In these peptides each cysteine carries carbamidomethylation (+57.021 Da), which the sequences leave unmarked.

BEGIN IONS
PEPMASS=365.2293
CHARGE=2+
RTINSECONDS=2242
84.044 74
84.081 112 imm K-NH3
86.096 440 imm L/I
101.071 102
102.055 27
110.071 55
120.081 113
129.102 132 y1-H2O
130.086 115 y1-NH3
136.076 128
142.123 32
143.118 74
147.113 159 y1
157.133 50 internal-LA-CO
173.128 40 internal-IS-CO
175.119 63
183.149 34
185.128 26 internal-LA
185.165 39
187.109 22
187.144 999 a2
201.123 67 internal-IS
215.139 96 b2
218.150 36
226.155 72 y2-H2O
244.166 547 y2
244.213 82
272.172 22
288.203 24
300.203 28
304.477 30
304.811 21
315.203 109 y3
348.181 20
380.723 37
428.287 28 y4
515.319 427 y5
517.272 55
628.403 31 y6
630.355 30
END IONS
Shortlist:
  TISLAPK [0.99]
PTMs: none
Elemental formula: C33H60N8O10
Calculated monoisotopic mass: 728.4432 Da
Share of listed intensity explained: 75%
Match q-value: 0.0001
Observed mass: 728.444 Da
Order not fixed by the main ion series: none

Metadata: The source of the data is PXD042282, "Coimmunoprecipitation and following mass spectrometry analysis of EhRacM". Organism of origin: Entamoeba histolytica HM-1:IMSS. Experimental condition: strain: HM-1:IMSS; material: trophozoites; genotype: HA-EhRacM overexpression; treatment: DSP crosslinking; medium: BIS medium; extract: anti-HA co-immunoprecipitation eluate. Enzyme: trypsin. Acquisition instrument: Orbitrap Fusion Lumos.